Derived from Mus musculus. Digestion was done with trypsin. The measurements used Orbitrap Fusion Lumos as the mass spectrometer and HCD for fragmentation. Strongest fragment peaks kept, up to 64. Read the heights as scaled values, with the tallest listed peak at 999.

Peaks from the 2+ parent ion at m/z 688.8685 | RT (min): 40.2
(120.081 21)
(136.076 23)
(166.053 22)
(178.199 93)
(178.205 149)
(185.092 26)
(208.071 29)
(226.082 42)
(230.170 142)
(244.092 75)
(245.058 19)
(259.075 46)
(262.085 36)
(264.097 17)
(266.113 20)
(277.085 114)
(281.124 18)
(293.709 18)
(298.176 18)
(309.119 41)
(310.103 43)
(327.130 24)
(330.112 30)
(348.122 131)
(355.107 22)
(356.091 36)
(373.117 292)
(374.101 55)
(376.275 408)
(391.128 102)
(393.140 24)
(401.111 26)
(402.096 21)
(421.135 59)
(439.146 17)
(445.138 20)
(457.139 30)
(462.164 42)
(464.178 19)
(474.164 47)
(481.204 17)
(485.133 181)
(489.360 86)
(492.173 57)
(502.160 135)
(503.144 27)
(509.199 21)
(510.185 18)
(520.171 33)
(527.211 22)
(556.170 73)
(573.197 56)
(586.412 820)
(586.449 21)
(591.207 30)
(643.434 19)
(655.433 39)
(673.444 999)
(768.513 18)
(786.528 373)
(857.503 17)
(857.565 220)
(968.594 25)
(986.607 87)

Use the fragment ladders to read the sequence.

In neutral form, the 2+ precursor at m/z 688.8685 has a mass of 1375.722 Da.

y series, read from the C-terminus, starting from water plus a proton (19.018):
y1 376.275: +357.257 = K(+229.16)
y2 489.360: +113.085 = L/I
y3 586.412: +97.052 = P
y4 673.444: +87.032 = S
y5 786.528: +113.084 = L/I
y6 857.565: +71.037 = A
y7 986.607: +129.042 = E
Mass difference, last y ion to MH+: 390.12 = a gap, not read here

The b series goes from the N-terminus, and its starting value is a proton (1.007):
b2 244.092: +243.085 = a gap (could be D + Q, or E + N, or G + W, in either order)
b3 391.128: +147.036 = M(+15.99)
b4 520.171: +129.043 = E
b5 591.207: +71.036 = A

Reading, N- to C-terminus: [gap 243.085]M[Oxidation]EALSPLK[TMT6plex] (unresolved stretches are given as masses). I and L are not distinguished.

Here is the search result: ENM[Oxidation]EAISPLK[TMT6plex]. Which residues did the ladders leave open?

243.085: EN, 243.086 by calculation
Whole peptide: calculated 1375.722 Da, measured 1375.722.

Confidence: 99%
Explained peaks: SP internal 185.092 | b2-H2O 226.082 | tag ion 230.170 | b2 244.092 | M[Oxidation]E-H2O internal 259.075 | NM[Oxidation] internal 262.085 | M[Oxidation]E internal 277.085 | ISP internal 298.176 | b3-CH4SO 327.130 | M[Oxidation]EA-H2O internal 330.112 | M[Oxidation]EA internal 348.122 | b3-H2O 373.117 | b3-NH3 374.101 | y1 376.275 | b3 391.128 | NM[Oxidation]EA internal 462.164 | y2 489.360 | a4 492.173 | b4-H2O 502.160 | b4-NH3 503.144 | b4 520.171 | b5-CH4SO 527.211 | b5-H2O 573.197 | y3 586.412 | b5 591.207 | y4-H2O 655.433 | y4 673.444 | y5-H2O 768.513 | y5 786.528 | y6 857.565 | y7-H2O 968.594 | y7 986.607